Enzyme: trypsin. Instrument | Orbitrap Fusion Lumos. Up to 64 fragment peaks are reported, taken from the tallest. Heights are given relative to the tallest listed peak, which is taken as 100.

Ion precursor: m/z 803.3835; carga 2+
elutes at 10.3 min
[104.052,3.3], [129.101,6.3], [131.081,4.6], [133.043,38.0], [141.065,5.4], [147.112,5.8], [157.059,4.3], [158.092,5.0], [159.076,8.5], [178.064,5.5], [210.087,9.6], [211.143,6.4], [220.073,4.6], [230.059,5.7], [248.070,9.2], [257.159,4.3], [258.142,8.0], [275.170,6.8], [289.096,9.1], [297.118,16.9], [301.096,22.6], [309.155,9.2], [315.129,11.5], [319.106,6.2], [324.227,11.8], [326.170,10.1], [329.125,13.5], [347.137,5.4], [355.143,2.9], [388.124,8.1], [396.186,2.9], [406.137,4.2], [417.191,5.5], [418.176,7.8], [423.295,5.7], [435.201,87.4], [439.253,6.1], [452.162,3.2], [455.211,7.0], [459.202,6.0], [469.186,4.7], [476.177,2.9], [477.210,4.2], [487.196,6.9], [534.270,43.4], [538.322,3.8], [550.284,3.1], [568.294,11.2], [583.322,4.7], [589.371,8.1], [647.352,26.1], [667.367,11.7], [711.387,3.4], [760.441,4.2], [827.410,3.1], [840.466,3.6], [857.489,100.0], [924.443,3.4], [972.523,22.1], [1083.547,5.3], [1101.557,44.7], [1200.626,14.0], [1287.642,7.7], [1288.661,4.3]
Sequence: GTC(+57.02)SVEDPLLVC(+57.02)QK (99%)
PTMs: carbamidomethylation on C3 and carbamidomethylation on C12; Formula: C66H112N18O24S2; Calculated mass: 1604.7538 Da; Precursor error: -0.9 ppm; Matched intensity: 81%; Bonds covered: 12 of 13; Neutral mass: 1604.752 Da
Ion assignments: 147.112 is y1 | 275.170 is y2 | 435.201 is y3 | 534.270 is y4 | 647.352 is y5 | 760.441 is y6 | 857.489 is y7 | 972.523 is y8 | 1101.557 is y9 | 1200.626 is y10 | 159.076 is b2 | 319.106 is b3 | 406.137 is b4 | 129.101 is y1-H2O | 257.159 is y2-H2O | 258.142 is y2-NH3 | 417.191 is y3-H2O | 418.176 is y3-NH3 | 840.466 is y7-NH3 | 1083.547 is y9-H2O | 141.065 is b2-H2O | 301.096 is b3-H2O | 388.124 is b4-H2O | 487.196 is b5-H2O | 131.081 is a2 | 211.143 is internal-PL | 220.073 is internal-C(+57.02)S-CO | 230.059 is internal-C(+57.02)S-H2O | 248.070 is internal-C(+57.02)S | 289.096 is internal-C(+57.02)Q | 324.227 is internal-PLL | 326.170 is internal-DPL | 329.125 is internal-C(+57.02)SV-H2O | 347.137 is internal-C(+57.02)SV | 423.295 is internal-PLLV | 439.253 is internal-DPLL | 455.211 is internal-EDPL | 476.177 is internal-C(+57.02)SVE | 583.322 is internal-PLLVC(+57.02) | 711.387 is internal-PLLVC(+57.02)Q | 133.043 is C(cam) immonium